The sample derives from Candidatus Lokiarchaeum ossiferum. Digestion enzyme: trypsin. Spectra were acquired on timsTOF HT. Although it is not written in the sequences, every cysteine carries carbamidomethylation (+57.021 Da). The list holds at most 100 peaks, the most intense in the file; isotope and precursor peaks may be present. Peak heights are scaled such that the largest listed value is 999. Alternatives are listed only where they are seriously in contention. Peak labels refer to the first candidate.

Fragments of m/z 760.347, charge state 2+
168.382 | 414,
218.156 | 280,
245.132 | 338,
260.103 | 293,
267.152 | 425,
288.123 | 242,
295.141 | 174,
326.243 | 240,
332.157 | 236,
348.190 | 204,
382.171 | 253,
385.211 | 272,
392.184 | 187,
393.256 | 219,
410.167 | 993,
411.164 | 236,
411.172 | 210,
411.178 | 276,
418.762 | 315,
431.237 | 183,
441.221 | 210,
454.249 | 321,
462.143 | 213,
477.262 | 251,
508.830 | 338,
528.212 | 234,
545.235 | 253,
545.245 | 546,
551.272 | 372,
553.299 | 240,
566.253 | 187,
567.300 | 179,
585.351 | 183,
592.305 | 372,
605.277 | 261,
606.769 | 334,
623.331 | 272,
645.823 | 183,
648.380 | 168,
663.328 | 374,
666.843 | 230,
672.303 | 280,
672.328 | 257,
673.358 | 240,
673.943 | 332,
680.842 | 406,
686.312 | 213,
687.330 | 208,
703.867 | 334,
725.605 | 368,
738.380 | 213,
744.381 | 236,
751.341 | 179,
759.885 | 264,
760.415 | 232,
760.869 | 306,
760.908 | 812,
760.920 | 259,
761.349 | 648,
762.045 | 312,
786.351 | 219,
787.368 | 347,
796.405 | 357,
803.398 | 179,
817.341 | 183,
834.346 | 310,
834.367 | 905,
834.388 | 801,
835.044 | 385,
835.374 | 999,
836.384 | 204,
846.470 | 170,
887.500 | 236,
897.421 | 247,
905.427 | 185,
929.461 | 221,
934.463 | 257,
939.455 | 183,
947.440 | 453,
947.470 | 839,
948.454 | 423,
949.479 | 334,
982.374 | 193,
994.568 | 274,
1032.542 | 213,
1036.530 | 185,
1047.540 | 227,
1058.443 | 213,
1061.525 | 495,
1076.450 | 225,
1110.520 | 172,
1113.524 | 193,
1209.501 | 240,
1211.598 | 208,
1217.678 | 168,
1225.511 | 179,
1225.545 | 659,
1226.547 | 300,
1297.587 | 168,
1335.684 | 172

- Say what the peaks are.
  a2 (267.152), b2 (295.141), a3 (382.171), b3 (410.167), b3+i (411.172), y5 (605.277), b5 (686.312), precursor-H2O^2 (751.341), b6 (787.368), y7-NH3 (817.341), y7 (834.367), b7-H2O (897.421), y8-H2O (929.461), y8 (947.470), b8-NH3 (1058.443), y9 (1110.520), y10 (1225.545), y10+i (1226.547)

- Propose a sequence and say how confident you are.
    FFDYITQCSNPK (near certain)

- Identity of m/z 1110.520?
  m/z 1110.520 is assigned as y9, that is, the last 9 residues (YITQCSNPK), charge 1+.

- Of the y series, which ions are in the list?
  y5, y7, y8, y9 and y10.

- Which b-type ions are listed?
  b2, b3, b5 and b6.